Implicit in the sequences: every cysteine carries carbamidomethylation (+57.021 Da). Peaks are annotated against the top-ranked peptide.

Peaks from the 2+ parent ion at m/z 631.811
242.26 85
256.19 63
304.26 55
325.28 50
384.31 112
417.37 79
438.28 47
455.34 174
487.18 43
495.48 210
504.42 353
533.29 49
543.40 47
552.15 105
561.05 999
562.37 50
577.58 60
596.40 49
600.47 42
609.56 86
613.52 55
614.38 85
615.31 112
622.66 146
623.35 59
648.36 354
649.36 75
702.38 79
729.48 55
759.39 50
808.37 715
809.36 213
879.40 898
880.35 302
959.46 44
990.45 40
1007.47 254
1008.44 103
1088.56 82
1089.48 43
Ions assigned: y2 +ER (304.26) | y3 +L (417.37) | y6 +SGS (648.36) | y7 +C (808.37) | y8 +A (879.40) | y9 +Q (1007.47) | y10 2+ +L (561.05) | y11 2+ +A (596.40) | b3 +AAL (256.19) | b4 +Q (384.31) | b5 +A (455.34) | b6 +C (615.31) | b7 +S (702.38) | b8 +G (759.39) | b10 +SL (959.46) | b11 +E (1088.56) | y4-NH3 (487.18) | y5-H2O (543.40) | y9-NH3 (990.45) | y9-H2O 2+ (495.48) | b5-NH3 (438.28) | y4 or y9 2+ (504.42) | precursor-H2O 2+ (622.66) | y6 isotope (649.36) | y7 isotope (809.36) | y8 isotope (880.35) | y9 isotope (1008.44) | b11 isotope (1089.48)
Potential peptides:
#1 AALQACSGSLER: very high
Formula: C50H87N17O19S
Source protein: Ubiquitin carboxyl-terminal hydrolase (CHLRE_02g080350v5, A0A2K3E0J5)
Residues: 816-827
Protein's organism: Chlamydomonas reinhardtii
Neutral mass: 1261.607 Da

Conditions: The analysed material came from Chlamydomonas reinhardtii. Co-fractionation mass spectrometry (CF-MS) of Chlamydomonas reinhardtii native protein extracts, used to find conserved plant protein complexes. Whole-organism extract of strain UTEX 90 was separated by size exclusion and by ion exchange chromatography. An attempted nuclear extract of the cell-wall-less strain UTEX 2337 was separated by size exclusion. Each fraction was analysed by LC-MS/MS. Conditions of this sample: run type: fraction series; material: whole cells; fraction: 50. Proteolytic enzyme: trypsin. Fragmentation | CID. Fragment masses are of low resolution, good to about 0.5 m/z.